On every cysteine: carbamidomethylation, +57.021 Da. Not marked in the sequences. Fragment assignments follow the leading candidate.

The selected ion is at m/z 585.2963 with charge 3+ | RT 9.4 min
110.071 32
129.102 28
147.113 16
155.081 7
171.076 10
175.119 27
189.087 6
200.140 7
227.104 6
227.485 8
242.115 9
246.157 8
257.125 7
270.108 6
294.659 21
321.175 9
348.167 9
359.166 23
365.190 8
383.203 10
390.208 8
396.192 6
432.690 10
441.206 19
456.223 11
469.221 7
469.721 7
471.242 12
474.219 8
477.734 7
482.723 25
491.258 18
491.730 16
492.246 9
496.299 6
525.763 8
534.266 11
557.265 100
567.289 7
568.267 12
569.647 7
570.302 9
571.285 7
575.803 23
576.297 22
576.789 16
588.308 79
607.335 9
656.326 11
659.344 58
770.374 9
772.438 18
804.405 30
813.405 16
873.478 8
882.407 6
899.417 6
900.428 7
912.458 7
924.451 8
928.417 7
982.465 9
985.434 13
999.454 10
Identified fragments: {"y1 +R": 175.119, "y4 +AGS": 390.208, "y5 +T": 491.258, "y6 +P": 588.308, "y6^2+": 294.659, "y7 +A": 659.344, "y8 +I": 772.438, "y9 +T": 873.478, "y15^2+": 813.405, "b5": 607.335, "b7^2+ +CN": 441.206, "b8 +T": 982.465, "b8^2+": 491.730, "y6-H2O": 570.302, "y6-NH3": 571.285, "y7-H2O^2+": 321.175, "y15-H2O^2+": 804.405, "b7-NH3^2+": 432.690, "b8-H2O^2+": 482.723, "int NIH": 365.190, "imm H": 110.071}
Likeliest peptide: KNNIHCNTIAPTAGSR
Confidence in the match: 99%
PTMs: only the fixed ones | Chemical formula: C71H120N26O24S | Calculated monoisotopic mass: 1752.8690 Da | Error: -1.1 ppm | Matched intensity: 45% | Bonds covered: 9 of 15

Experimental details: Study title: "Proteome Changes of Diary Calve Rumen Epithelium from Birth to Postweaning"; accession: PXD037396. Organism(s): Bos taurus. Rumen epithelium ground in liquid nitrogen, lysed in urea buffer, reduced, alkylated, acetone precipitated, trypsin digested and C18 desalted. Label-free nanoLC-MS/MS on a C18 column with a Q Exactive HF, data-dependent top-40 HCD. Sample conditions: strain: Holstein; material: rumen epithelium. Protein cleavage by trypsin. Note that the data were acquired on Q Exactive HF with HCD fragmentation.